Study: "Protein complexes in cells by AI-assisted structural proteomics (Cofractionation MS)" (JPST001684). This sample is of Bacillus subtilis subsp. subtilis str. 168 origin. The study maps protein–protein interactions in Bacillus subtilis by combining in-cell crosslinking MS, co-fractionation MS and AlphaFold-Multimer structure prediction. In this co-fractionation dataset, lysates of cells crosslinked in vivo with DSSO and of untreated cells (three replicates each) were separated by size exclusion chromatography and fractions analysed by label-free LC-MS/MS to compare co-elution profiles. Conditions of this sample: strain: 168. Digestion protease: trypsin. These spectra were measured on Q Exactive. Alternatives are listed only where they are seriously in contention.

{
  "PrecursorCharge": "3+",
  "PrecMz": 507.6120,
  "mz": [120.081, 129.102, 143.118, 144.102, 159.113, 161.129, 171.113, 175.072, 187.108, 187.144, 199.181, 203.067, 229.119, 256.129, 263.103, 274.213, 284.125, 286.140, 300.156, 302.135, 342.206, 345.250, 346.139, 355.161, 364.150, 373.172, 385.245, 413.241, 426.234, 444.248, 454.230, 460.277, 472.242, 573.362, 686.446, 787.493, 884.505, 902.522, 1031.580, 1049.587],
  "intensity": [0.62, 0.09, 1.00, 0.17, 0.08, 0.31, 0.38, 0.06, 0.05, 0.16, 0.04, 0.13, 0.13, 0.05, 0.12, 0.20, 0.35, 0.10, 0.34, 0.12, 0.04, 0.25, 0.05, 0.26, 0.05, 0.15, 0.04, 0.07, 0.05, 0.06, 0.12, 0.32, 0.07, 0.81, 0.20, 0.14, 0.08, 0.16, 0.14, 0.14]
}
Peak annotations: no ion series assigned
Top hit: unassigned
Neutral mass: 1519.814 Da